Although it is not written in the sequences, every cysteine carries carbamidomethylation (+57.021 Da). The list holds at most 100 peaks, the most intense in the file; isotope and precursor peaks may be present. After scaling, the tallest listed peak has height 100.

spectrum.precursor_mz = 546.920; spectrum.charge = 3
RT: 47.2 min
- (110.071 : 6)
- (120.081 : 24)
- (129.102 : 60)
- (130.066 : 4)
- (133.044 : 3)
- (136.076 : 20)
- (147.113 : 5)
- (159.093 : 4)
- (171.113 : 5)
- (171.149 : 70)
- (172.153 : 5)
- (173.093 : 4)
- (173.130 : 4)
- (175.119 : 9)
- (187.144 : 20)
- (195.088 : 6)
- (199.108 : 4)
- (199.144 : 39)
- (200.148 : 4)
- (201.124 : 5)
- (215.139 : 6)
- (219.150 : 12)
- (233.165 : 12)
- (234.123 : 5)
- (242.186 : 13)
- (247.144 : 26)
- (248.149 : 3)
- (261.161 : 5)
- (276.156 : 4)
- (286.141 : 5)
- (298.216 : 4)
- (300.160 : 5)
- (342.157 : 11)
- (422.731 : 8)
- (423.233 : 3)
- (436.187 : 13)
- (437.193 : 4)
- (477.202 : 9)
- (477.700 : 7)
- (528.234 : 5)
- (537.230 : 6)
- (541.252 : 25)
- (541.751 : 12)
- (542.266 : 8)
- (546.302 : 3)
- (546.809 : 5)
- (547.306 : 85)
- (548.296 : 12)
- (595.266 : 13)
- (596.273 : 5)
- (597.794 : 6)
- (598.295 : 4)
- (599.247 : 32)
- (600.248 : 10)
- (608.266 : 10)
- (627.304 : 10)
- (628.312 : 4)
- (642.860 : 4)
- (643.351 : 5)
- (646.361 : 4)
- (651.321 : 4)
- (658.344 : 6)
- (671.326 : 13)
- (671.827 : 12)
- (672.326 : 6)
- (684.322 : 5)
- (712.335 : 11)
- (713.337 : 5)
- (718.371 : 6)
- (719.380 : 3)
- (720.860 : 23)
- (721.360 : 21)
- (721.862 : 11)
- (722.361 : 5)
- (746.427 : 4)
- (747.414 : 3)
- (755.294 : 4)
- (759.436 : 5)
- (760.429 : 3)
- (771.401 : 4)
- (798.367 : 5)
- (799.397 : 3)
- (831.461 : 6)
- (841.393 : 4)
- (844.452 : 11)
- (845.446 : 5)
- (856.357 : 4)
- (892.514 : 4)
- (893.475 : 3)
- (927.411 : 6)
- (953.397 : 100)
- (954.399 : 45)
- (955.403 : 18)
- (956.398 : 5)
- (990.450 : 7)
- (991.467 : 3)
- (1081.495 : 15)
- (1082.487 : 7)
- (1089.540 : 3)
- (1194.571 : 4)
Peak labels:
y(1)-H2O	129.10
y(4)	599.25
imm. F	120.08
imm. Y	136.08
y(3)	436.19
y(5)	712.34
b(3)	342.16
y(4) iso1	600.25
b(5)	627.30
b(2)	195.09
b(8)	927.41
imm. H	110.07
y(1)	147.11
y(5) iso1	713.34
b(4)	528.23
b(6)	684.32
b(7)	798.37
y(2)-NH3^2+	130.07
y(2)	276.16
b(5) iso1	628.31
y(3) iso1	437.19
imm. W	159.09
imm. C(cam)	133.04
Peptide call: GHFWVGNELYCEK, secure, 99%
Modified residues: only the fixed ones
Calculated mass: 1637.7297 Da
Intensity explained: 23%
Bond coverage: 11 of 12
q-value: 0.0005
From protein: PDZ and LIM domain protein 2 (Pdlim2, Q8R1G6)
Organism: Mus musculus
Neutral mass: 1637.738 Da
Apparently also in the isolation window: VVVFIKPTCPYCR, charge 3, m/z 546.96; its peaks: y(1) 175.12, b(2) 199.14, y(4) 595.27, y(5) 755.29, y(7) 953.40, y(8) 1081.50, y(9) 1194.57

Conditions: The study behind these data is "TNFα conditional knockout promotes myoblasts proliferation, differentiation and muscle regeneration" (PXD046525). The biological source of the sample is Mus musculus. Sample conditions: material: primary myoblasts; genotype: floxed control (Tnf flox); time: 2 days differentiation; extract: cytoplasmic protein fraction. Digestion of the proteins employed trypsin. Fragment spectra were generated by HCD and measured on Orbitrap Exploris 480.